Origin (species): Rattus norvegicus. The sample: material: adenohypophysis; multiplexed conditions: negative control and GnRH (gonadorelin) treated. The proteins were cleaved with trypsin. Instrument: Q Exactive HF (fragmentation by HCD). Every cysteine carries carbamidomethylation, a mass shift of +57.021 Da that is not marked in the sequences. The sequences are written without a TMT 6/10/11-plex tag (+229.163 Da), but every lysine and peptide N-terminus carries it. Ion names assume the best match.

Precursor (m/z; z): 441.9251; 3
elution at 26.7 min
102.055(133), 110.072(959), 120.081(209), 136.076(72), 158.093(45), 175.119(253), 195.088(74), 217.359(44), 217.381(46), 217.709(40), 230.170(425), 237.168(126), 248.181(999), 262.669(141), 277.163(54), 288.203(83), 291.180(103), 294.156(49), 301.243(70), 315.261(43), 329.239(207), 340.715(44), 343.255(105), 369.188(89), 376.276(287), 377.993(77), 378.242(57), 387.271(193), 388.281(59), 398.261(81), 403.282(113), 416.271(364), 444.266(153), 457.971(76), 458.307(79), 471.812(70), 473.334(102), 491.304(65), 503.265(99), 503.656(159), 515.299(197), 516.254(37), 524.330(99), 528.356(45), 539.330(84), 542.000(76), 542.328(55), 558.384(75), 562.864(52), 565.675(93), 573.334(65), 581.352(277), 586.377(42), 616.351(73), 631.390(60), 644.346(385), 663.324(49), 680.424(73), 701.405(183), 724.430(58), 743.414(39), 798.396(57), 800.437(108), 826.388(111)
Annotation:
| m/z | ion |
|---|---|
| 175.119 | y1 +R |
| 288.203 | y2 +I |
| 387.271 | y3 +V |
| 524.330 | y4 +H |
| 262.669 | y4(2+) |
| 581.352 | y5 +G |
| 291.180 | y5(2+) |
| 680.424 | y6 +V |
| 340.715 | y6(2+) |
| 329.239 | b1 +V |
| 444.266 | b2 +D |
| 515.299 | b3 +A |
| 644.346 | b4 +E |
| 743.414 | b5 +V |
| 800.437 | b6 +G |
| 158.093 | y1-17 |
| 301.243 | a1 |
| 416.271 | a2 |
| 616.351 | a4 |
| 195.088 | internal GH |
| 294.156 | internal VGH |
| 102.055 | Imm-E |
| 110.072 | Imm-H |
| 230.170 | cleaved tag |
Likeliest peptide: VDAEVGHVIR
Reliability: confident, 99%
Next best: nothing close
Chemical formula: C55[13C]4H99N16[15N]O17 | Precursor mass error: +1.9 ppm | Matched intensity: 51% | Cleavages seen: 9 of 9 | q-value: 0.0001 | From protein: FAT atypical cadherin 1 (Fat1, A0A8I6AQL3) | Observed mass: 1322.753 Da